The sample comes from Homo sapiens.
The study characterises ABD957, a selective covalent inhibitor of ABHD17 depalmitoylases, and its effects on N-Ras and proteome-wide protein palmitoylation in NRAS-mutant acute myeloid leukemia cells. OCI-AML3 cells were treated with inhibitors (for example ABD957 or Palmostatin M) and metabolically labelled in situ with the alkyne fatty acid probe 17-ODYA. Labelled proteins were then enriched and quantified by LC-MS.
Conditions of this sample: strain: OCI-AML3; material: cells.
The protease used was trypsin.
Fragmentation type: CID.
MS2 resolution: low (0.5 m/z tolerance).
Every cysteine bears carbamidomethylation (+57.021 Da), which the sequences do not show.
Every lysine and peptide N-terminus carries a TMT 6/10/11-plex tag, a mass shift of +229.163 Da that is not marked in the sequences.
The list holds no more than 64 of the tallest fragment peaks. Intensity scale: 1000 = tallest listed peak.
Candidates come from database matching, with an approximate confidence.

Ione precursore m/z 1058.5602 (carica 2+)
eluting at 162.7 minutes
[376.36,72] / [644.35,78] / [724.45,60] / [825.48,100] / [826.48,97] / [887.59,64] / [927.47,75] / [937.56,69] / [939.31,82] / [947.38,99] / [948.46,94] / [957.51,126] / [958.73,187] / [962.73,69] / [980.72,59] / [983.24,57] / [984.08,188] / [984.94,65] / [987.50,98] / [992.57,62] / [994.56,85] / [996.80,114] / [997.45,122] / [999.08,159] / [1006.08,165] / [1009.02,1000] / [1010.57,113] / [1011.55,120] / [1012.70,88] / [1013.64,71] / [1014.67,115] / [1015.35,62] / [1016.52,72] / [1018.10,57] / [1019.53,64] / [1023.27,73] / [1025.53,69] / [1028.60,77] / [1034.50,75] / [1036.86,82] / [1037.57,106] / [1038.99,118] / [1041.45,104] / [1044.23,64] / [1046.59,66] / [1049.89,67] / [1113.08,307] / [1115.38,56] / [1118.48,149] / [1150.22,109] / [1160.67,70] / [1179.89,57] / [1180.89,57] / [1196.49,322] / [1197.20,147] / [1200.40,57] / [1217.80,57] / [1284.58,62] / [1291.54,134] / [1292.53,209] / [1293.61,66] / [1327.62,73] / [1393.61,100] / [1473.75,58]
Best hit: LFSFTPAWNWTCK [90%]
Chemical formula: C96[13C]8H148N20[15N]2O23S
Theoretical neutral mass: 2115.1017 Da
Error: +1.9 ppm
Matched intensity: 7%
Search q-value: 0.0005
Protein match: Apoptosis-associated speck-like protein containing a CARD (PYCARD, Q9ULZ3)
Location: 162-174
Organism: Homo sapiens
Order taken from the database: F2-F4, P6-W8, N9-C12
Fragment ions: 1291.54 y8, 825.48 b5, 376.36 y1, 937.56 y5, 887.59 y12²⁺, 724.45 b4